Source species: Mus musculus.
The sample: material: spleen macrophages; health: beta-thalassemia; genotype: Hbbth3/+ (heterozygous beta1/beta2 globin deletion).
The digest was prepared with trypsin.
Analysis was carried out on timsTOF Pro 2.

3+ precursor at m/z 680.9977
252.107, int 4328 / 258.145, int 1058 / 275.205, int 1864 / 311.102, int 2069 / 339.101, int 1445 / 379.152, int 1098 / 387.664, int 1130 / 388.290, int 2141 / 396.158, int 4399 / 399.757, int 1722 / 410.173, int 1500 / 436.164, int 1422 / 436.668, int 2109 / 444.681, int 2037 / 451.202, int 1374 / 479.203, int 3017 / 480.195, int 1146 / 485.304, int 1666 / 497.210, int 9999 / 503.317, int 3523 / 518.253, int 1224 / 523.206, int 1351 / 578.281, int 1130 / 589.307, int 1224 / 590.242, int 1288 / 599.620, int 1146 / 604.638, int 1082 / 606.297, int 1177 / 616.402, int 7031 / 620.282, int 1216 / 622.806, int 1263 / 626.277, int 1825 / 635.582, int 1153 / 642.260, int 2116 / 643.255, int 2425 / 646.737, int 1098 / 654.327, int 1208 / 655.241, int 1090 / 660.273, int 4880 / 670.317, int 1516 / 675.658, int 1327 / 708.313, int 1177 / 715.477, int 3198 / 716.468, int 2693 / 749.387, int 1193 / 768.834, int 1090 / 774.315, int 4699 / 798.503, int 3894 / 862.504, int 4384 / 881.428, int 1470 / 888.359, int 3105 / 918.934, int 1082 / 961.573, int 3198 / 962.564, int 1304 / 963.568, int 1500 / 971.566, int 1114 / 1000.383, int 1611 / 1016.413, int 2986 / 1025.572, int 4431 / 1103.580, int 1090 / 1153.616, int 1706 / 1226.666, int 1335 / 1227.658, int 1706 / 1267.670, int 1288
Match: HNSGTYNNQYM(+15.99)VLDLKK (99%)
PTMs: oxidation on M11
Monoisotopic mass: 2039.9735 Da
Precursor error: -1.1 ppm
Intensity explained: 65%
Cleavages seen: 13 of 16
Peak labels:
y2: 275.205
y3: 388.290
y4: 503.317
y5: 616.402
y6: 715.477
y7: 862.504
y8: 1025.572
y9: 1153.616
y10: 1267.670
b2: 252.107
b4: 396.158
b5: 497.210
b6: 660.273
b7: 774.315
b7 2+: 387.664
b8: 888.359
b8 2+: 444.681
b9: 1016.413
b10 2+: 590.242
y4-H2O: 485.304
y7-CH4SO: 798.503
y8-CH4SO: 961.573
b5-H2O: 479.203
b6-H2O: 642.260
b7-NH3 2+: 379.152
b8-NH3 2+: 436.164
b11-NH3 2+: 655.241
int YM(+15.99): 311.102
int YM(+15.99)V: 410.173